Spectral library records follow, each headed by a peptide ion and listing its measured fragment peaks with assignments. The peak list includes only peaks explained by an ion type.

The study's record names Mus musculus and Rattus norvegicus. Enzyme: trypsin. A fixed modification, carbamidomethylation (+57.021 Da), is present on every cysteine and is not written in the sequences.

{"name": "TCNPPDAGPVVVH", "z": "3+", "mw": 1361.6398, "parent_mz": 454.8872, "peakList": [[110.072, 53, "imm(H)"], [156.077, 100, "y1"], [254.151, 12, "internal-GPV"], [255.145, 53, "y2"], [262.086, 37, "b2"], [275.670, 53, "y5^2"], [296.197, 33, "internal-PVV"], [310.139, 44, "internal-PPD"], [354.215, 27, "y3"], [376.124, 17, "b3"], [453.282, 29, "y4"], [473.185, 14, "b4"], [550.336, 28, "y5"], [685.260, 17, "b6"]]}
Confidence: high

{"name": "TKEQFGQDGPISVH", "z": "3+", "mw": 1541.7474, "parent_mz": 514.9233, "peakList": [[101.071, 15, "imm(Q)"], [102.055, 7, "imm(E)"], [110.072, 32, "imm(H)"], [120.081, 65, "imm(F)"], [127.087, 9, "internal-GP-CO"], [155.081, 10, "internal-GP"], [156.077, 100, "y1"], [183.149, 17, "internal-PI-CO"], [186.087, 12, "internal-GQ"], [205.097, 5, "internal-FG"], [211.144, 9, "internal-PI"], [212.140, 9, "b2-H2O"], [230.150, 21, "b2"], [240.098, 15, "internal-EQ-H2O"], [255.145, 24, "y2"], [258.108, 12, "internal-EQ"], [276.661, 28, "y5^2"], [280.165, 7, "internal-PIS-H2O"], [298.177, 7, "internal-PIS"], [305.171, 7, "y6^2"], [324.165, 5, "y3-H2O"], [333.156, 8, "internal-QFG"], [341.182, 8, "b3-H2O"], [342.178, 64, "y3"], [355.195, 6, "internal-GPIS"], [359.192, 6, "b3"], [387.165, 6, "internal-EQF-H2O"], [405.177, 5, "internal-EQF"], [455.260, 24, "y4"], [469.239, 5, "b4-H2O"], [470.228, 10, "b4-NH3"], [487.250, 10, "b4"], [533.271, 5, "internal-KEQF"], [552.313, 28, "y5"], [609.334, 25, "y6"], [617.297, 4, "b5-NH3"], [634.318, 6, "b5"], [674.316, 5, "b6-NH3"], [691.342, 7, "b6"], [724.361, 20, "y7"]]}
Confidence: high

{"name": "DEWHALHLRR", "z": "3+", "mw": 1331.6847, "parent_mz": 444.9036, "peakList": [[102.055, 8, "imm(E)"], [110.071, 40, "imm(H)"], [112.087, 6, "imm(R-NH3)"], [159.092, 84, "imm(W)"], [175.120, 36, "y1"], [217.082, 35, "a2"], [245.076, 9, "b2"], [282.672, 5, "y4-NH3^2"], [291.185, 9, "y4^2"], [301.519, 22, "y7^3"], [322.190, 4, "internal-HAL"], [347.727, 14, "y5^2"], [363.544, 8, "y8^3"], [374.733, 5, "y6-NH3^2"], [383.245, 54, "y6^2"], [427.279, 5, "y3-NH3"], [439.230, 5, "p-NH3^3"], [443.262, 19, "y7-NH3^2"], [451.774, 100, "y7^2"], [536.303, 7, "y8-NH3^2"], [544.815, 51, "y8^2"], [564.336, 8, "y4-NH3"], [581.364, 5, "y4"], [748.456, 6, "y6-NH3"], [765.491, 4, "y6"]]}
Confidence: high

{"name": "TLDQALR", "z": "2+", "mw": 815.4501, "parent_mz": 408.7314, "peakList": [[101.072, 11, "imm(Q)"], [157.133, 9, "internal-AL-CO"], [158.092, 5, "y1-NH3"], [175.119, 32, "y1"], [185.129, 5, "internal-AL"], [187.144, 100, "a2"], [197.128, 3, "b2-H2O"], [215.139, 14, "b2"], [271.179, 4, "y2-NH3"], [288.203, 10, "y2"], [313.188, 3, "internal-QAL"], [359.240, 17, "y3"], [470.275, 11, "y4-NH3"], [487.298, 11, "y4"], [585.300, 3, "y5-NH3"], [602.326, 77, "y5"], [715.414, 2, "y6"]]}
Confidence: high